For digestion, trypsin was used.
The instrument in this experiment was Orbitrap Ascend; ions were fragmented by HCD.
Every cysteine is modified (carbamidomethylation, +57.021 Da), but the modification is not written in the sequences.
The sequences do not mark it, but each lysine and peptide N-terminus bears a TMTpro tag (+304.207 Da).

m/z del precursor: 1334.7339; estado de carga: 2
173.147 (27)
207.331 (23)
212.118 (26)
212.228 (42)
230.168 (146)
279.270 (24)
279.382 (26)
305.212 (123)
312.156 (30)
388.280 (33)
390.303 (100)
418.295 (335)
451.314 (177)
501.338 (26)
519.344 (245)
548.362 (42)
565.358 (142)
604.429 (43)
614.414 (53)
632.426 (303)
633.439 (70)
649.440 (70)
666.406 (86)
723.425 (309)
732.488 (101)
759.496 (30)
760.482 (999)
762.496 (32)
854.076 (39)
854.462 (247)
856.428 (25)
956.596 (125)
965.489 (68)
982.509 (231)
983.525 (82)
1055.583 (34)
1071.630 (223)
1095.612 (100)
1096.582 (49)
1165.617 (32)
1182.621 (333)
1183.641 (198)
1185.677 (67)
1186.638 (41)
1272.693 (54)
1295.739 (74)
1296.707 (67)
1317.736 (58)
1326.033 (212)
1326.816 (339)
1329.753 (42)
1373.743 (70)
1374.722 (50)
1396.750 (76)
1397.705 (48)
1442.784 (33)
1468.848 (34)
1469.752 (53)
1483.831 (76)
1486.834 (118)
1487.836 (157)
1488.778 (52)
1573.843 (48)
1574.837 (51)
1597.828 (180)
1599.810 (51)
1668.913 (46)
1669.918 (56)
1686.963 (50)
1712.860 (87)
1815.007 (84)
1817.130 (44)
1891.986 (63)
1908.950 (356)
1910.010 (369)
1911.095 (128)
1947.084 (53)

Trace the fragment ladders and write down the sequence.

The precursor at m/z 1334.7339, charge 2+, has a neutral mass of 2667.453 Da.

y series from the C-terminal end, starting value H2O + H+ (19.018):
y1 451.314: +432.296 = K(+304.21)
y2 565.358: +114.044 = N
y3 666.406: +101.048 = T
y4 723.425: +57.019 = G
y5 854.462: +131.037 = M
y6 982.509: +128.047 = Q
y7 1095.612: +113.103 = L/I
y9 1295.739: +200.127 = maybe L/I + S, or T + V; order not shown
y11 1483.831: +188.092 = maybe S + T; order not shown
Last y ion to whole peptide (MH+): 1184.63 = residues left unassigned

b series, read from the N-terminus, starting from a proton (1.007):
b1 418.295: +417.288 = L/I with the terminal +304.21
b2 519.344: +101.049 = T
b3 632.426: +113.082 = L/I
b4 760.482: +128.056 = Q
b6 956.596: +196.114 = maybe P + V; order not shown
b7 1071.630: +115.034 = D
b8 1185.677: +114.047 = N
b9 1272.693: +87.016 = S
b10 1373.743: +101.050 = T
b11 1486.834: +113.091 = L/I
b13 1686.963: +200.129 = maybe L/I + S, or T + V; order not shown
b14 1815.007: +128.044 = Q

b 1486.834 plus y 1095.612 differs from the neutral mass plus two protons by 87.02 = S

Reading, N- to C-terminus: LTLQ(196.114 Da)DNSTLSLQMGTNK (unresolved stretches are given as masses). L is written for L/I.

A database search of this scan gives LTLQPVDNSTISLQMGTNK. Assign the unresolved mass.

196.114 = PV (calculated 196.121)
The peptide's calculated mass is 2667.476 Da.

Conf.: 99%
Ion assignments: b(4) = 760.48, y(15) = 1908.95, b(1) = 418.30, y(8) = 1182.62, y(4) = 723.43, b(3) = 632.43, y(5) = 854.46, b(2) = 519.34, y(6) = 982.51, b(7) = 1071.63, y(12) = 1597.83, y(1) = 451.31, b(11) isotope = 1487.84, y(2) = 565.36, b(6) = 956.60, intact tag = 305.21, b(11) = 1486.83, a(4) = 732.49, a(1) = 390.30, y(7) = 1095.61, y(13) = 1712.86, y(3) = 666.41, b(14) = 1815.01, y(10) = 1396.75, y(11) = 1483.83, y(9) = 1295.74, b(10) = 1373.74, y(6)-NH3 = 965.49, b(8) = 1185.68, y(15)-NH3 = 1891.99, b(13)-NH3 = 1669.92, b(9) = 1272.69, b(3)-H2O = 614.41, b(12) isotope = 1574.84, b(13) = 1686.96, b(12) = 1573.84, b(13)-H2O = 1668.91, a(3) = 604.43, b(11)-H2O = 1468.85, y(8)-NH3 = 1165.62, b(2)-H2O = 501.34